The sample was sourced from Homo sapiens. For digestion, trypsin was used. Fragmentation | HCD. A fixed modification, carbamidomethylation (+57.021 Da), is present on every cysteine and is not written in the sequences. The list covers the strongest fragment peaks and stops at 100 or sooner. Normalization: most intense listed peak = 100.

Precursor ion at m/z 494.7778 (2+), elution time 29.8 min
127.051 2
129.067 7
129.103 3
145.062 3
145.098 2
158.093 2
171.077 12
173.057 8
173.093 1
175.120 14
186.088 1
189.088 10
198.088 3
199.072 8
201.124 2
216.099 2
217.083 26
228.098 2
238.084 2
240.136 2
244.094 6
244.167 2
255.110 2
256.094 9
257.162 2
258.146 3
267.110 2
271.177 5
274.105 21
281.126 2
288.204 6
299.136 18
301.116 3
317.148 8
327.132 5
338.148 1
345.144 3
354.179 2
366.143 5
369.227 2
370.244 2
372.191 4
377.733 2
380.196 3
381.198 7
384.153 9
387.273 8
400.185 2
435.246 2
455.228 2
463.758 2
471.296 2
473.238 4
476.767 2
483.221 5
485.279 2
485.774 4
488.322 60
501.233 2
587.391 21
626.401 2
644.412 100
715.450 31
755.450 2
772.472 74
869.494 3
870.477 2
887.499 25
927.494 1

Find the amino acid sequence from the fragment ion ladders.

Since the precursor at m/z 494.7778 has charge 2+, its neutral mass is 987.541 Da.

Series: y; read from: C-terminus; start: water plus a proton (19.018):
y1 175.120: +156.102 = R
y2 288.204: +113.084 = L/I
y3 387.273: +99.069 = V
y4 488.322: +101.049 = T
y5 587.391: +99.069 = V
y6 644.412: +57.021 = G
y7 715.450: +71.038 = A
y8 772.472: +57.022 = G
y9 887.499: +115.027 = a gap consistent with D
Step from the last y ion to MH+: 101.05 = T

b series (read from the N-terminus; start 1.007, a proton):
b2 217.083: +216.076 = a gap that could be D + T, or E + S
b3 274.105: +57.022 = G
b4 345.144: +71.039 = A
b 501.233: +156.089 = a gap that could be R, or G + V

Combined: T[gap 115.027]GAGVTVLR. These steps give only the mass of each gap. I and L are not distinguished.

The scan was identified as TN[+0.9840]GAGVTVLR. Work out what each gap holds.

115.027 = N[+0.9840] (calculated 115.027)
Calculated mass 987.535 Da; observed 987.541 Da.

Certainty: firm, 99%
Peak identities: internal-GA (129.067) | internal-N[+0.9840]G-CO (145.062) | y1-NH3 (158.093) | internal-N[+0.9840]G (173.057) | y1 (175.120) | internal-GAG (186.088) | a2 (189.088) | b2-H2O (199.072) | internal-VT (201.124) | b2 (217.083) | internal-GVT-H2O (240.136) | internal-N[+0.9840]GA (244.094) | b3-H2O (256.094) | internal-GVT (258.146) | y2-NH3 (271.177) | b3 (274.105) | y2 (288.204) | internal-N[+0.9840]GAG (301.116) | a4 (317.148) | b4-H2O (327.132) | b4 (345.144) | y3-NH3 (370.244) | y8-H2O++ (377.733) | b5-H2O (384.153) | y3 (387.273) | y9-H2O++ (435.246) | y4-NH3 (471.296) | a6 (473.238) | b6-H2O (483.221) | parent-H2O++ (485.774) | y4 (488.322) | b6 (501.233) | y5 (587.391) | y6-H2O (626.401) | y6 (644.412) | y7 (715.450) | y8-NH3 (755.450) | y8 (772.472) | y9-H2O (869.494) | y9-NH3 (870.477) | y9 (887.499)